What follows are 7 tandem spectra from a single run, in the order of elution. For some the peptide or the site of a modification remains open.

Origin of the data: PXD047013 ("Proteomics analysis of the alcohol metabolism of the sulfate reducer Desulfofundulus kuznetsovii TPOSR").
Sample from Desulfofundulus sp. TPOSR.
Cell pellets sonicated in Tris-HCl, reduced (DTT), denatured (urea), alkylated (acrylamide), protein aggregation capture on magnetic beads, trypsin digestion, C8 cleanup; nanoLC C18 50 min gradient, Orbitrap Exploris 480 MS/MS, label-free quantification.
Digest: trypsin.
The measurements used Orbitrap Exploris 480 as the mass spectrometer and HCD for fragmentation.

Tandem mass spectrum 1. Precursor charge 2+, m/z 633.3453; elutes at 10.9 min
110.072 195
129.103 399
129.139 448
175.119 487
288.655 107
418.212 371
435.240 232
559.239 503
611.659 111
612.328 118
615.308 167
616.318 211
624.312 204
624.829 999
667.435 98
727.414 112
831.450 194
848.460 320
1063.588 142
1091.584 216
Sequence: FNRGEKVPYR
Probability correct: 0.90
Calculated monoisotopic mass: 1264.6677 Da; Precursor mass error: +6.6 ppm; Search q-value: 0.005; From protein: Uncharacterized protein (SAMN02745219_00138, A0A1M6AGE7); Neutral mass: 1264.676 Da
Explained peaks:
precursor-17^2 624.829
y1 175.119
b3 418.212
y7 848.460
y3 435.240
b9 1091.584
b7 831.450

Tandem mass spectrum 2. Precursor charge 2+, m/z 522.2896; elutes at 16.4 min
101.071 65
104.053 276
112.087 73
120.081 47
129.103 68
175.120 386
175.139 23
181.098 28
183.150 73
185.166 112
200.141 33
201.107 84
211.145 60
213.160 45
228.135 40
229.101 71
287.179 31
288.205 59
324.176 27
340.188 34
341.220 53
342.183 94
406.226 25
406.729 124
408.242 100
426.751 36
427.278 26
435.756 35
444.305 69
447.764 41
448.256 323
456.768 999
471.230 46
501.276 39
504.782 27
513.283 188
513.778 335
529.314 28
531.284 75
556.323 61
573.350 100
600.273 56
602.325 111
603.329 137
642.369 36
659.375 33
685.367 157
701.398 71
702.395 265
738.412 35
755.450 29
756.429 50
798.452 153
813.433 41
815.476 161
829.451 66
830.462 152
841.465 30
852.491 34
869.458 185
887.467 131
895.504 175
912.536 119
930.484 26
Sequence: MPLEEIRR
Probability correct: 0.99
Calculated monoisotopic mass: 1042.5593 Da; Precursor mass error: +5.1 ppm; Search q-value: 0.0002; From protein: Amidophosphoribosyltransferase (purF, A0A1M6IVF5); Neutral mass: 1042.565 Da
Explained peaks:
y7^2 456.768
y1 175.120
precursor-17^2 513.778
y7-17^2 448.256
immonium M 104.053
y5 702.395
precursor-18^2 513.283
b7 869.458
y7-17 895.504
y6 815.476
y5-17 685.367
y6-17 798.452
y7 912.536
y4 573.350
y6^2 408.242
b3 342.183
a2 201.107
internal PL-28 183.150
immonium R-17 112.087
b2 229.101
y3 444.305
y4-17 556.323
internal PL 211.145
b5 600.273
b4 471.230
y7-18^2 447.764
internal PLEEIR 738.412
internal PLE 340.188
y4^2 287.179
a7 841.465
b3-18 324.176
y3-17 427.278
Probable co-eluting peptide: LVQVAGEVAR/2 at m/z 521.31, with b2 213.160, b3 341.220, y6 602.325, y7 701.398, y8 829.451

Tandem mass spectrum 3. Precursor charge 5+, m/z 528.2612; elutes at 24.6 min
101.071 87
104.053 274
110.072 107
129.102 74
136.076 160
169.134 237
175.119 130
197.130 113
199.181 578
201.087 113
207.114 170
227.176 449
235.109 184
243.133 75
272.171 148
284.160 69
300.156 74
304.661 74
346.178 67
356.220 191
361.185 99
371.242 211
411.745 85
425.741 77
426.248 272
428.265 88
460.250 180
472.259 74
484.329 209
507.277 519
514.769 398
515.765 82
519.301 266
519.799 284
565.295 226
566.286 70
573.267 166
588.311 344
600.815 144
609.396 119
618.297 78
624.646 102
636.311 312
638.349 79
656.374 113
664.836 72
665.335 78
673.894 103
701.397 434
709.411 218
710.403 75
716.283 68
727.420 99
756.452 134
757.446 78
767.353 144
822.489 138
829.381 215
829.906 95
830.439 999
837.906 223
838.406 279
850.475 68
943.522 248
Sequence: GSHSGPLMPVSMQQATPSRFDGPPR
Probability correct: 0.90
Calculated monoisotopic mass: 2636.2588 Da; Precursor mass error: +4.1 ppm; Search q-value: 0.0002; From protein: Fructose-1,6-bisphosphate aldolase/phosphatase (fbp, A0A1M6EZI1); Neutral mass: 2636.270 Da
Explained peaks:
y9^2 514.769
b7 636.311
y15^2 13C 838.406
immonium M 104.053
y4 426.248
y10^2 565.295
y15^2 837.906
y2 272.171
b8 767.353
y11^2 600.815
y1 175.119
immonium H 110.072
immonium Q 101.071
y12^2 13C 665.335
b7-18 618.297
y12^2 664.836
internal PVS 284.160

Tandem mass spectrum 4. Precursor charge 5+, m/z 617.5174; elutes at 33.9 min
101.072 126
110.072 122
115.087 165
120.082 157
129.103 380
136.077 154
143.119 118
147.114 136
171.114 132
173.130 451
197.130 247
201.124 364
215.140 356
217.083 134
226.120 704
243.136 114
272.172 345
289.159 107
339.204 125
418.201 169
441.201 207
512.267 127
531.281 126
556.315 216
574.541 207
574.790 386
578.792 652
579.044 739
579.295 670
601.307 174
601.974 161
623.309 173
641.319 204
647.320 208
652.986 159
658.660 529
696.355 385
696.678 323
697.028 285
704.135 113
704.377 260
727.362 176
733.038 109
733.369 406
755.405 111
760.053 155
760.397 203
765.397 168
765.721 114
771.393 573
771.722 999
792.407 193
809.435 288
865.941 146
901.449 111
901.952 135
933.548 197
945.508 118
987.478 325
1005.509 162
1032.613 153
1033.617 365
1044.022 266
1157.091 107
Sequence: ELTDLSLPQIGDAFGGRDHTTVLHAYEK
Probability correct: 0.90
Calculated monoisotopic mass: 3082.5360 Da; Precursor mass error: +4.7 ppm; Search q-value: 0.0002; From protein: Chromosomal replication initiator protein DnaA (dnaA, A0A1M6D235); Neutral mass: 3082.551 Da
Explained peaks:
y21^3 13C 771.722
y21^3 771.393
y18^3 658.660
y19^3 696.355
y1-18 129.103
a2 215.140
y18^2 987.478
y19^2 1044.022
y5 647.320
b4-18 441.201
b6-18 641.319
y6 760.397
y14^2 792.407
y16^3 601.307
immonium F 120.082
immonium Y 136.077
y15^2 865.941
y1 147.114
y16^2 13C 901.952
immonium Q 101.072
y9^2 531.281
internal LPQ 339.204
immonium H 110.072
b2 243.136
y16^2 901.449

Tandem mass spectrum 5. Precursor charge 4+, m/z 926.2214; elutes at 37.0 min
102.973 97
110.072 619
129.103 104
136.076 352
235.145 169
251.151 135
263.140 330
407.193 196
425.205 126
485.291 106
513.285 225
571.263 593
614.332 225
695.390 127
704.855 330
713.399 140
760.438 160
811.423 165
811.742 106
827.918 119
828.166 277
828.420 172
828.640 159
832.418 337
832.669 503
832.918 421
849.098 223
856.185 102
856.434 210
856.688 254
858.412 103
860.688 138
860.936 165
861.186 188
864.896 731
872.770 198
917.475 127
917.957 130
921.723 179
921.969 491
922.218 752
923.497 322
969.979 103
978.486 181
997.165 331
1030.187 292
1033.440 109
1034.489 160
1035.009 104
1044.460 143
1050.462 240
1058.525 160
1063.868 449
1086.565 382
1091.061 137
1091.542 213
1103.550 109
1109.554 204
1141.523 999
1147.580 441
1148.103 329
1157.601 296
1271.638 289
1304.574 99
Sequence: YVIHTVGPIWSGGNRGEDELLHNAYYNSLSLAR
Probability correct: 0.90
Calculated monoisotopic mass: 3700.8386 Da; Precursor mass error: +4.8 ppm; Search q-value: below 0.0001; From protein: O-acetyl-ADP-ribose deacetylase (GFC01_14830, A0A6N7IUC8); Neutral mass: 3700.856 Da
Explained peaks:
precursor-17^4 13C 922.218
immonium H 110.072
y30^4 13C 832.669
precursor-17^4 921.969
y29^3 1063.868
b21^2 1147.580
y30^4 13C2 832.918
y9 1086.565
immonium Y 136.076
y30^4 832.418
y27^3 997.165
b2 263.140
y12^2 704.855
y8 923.497
y10 1157.601
y28^3 1030.187
y11 1271.638
b4 513.285
b5 614.332
b23^3 849.098
y30^3 1109.554
b24^3 872.770
y31^4 13C2 861.186
precursor-18^4 921.723
a2 235.145
y31^4 13C 860.936
b19^2 1034.489
y7 760.438
b6 713.399
y31^4 860.688
b20^2 1091.061
internal IH 251.151
b6-18 695.390
a4 485.291
b18^2 969.979

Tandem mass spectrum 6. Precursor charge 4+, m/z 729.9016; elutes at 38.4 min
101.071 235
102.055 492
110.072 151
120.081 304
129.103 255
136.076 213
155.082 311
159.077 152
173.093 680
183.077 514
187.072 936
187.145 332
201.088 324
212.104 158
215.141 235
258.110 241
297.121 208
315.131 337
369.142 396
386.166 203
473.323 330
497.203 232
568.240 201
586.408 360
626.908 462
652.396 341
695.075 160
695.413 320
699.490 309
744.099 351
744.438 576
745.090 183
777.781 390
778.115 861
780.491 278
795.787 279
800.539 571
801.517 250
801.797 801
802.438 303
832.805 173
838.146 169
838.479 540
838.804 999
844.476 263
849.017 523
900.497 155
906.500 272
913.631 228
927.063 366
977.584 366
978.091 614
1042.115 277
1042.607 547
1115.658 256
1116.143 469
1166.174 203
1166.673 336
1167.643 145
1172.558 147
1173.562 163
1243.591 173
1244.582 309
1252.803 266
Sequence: EAGEQATFETGVHGLHPELITLLGRLK
Probability correct: 0.99
Calculated monoisotopic mass: 2915.5505 Da; Precursor mass error: +9.2 ppm; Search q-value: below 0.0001; From protein: Ribonuclease Y (rny, A0A1M6B8V6); Neutral mass: 2915.577 Da
Explained peaks:
internal GE 187.072
y21^3 13C 778.115
a2 173.093
y18^2 13C 978.091
y20^3 13C 744.438
y7 800.539
y15^2 849.017
b2-18 183.077
a1 102.055
y11^2 626.908
b4-18 369.142
y21^3 777.781
y17^2 927.063
y18^2 977.584
y5 586.408
y20^3 744.099
internal GEQ 315.131
y21^2 13C 1166.673
internal IT-28 187.145
y4 473.323
b2 201.088
y19^3 13C 695.413
y6 699.490
immonium F 120.081
y14^2 780.491
y19^2 1042.115
y11 1252.803
y20^2 1115.658
y1-18 129.103
b3 258.110
internal IT 215.141
immonium Q 101.071
b5-18 497.203
y8 913.631
internal GEQ-18 297.121
y21^2 1166.174
internal AGEQ 386.166
b6-18 568.240
y19^3 695.075
internal TG 159.077
immonium H 110.072

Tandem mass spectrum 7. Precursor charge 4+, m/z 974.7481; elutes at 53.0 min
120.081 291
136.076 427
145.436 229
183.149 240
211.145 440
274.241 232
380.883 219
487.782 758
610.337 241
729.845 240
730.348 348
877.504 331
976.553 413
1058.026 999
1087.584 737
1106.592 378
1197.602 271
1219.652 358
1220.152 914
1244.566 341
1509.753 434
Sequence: GKFAYDYGDVAGLTPLLPMYTLGAEFMPPGIHAGGLR
Probability correct: 0.60
Not ruled out: another sequence or form (0.40)
Neutral mass: 3894.963 Da
Explained peaks:
y20^2 1058.026
y23^2 13C 1220.152
y10^2 487.782
internal PL 211.145
y15 1509.753
immonium Y 136.076
y23^2 1219.652
b14^2 13C 730.348
b12 1244.566
y9 877.504
immonium F 120.081
y6 610.337
internal PL-28 183.149
b14^2 729.845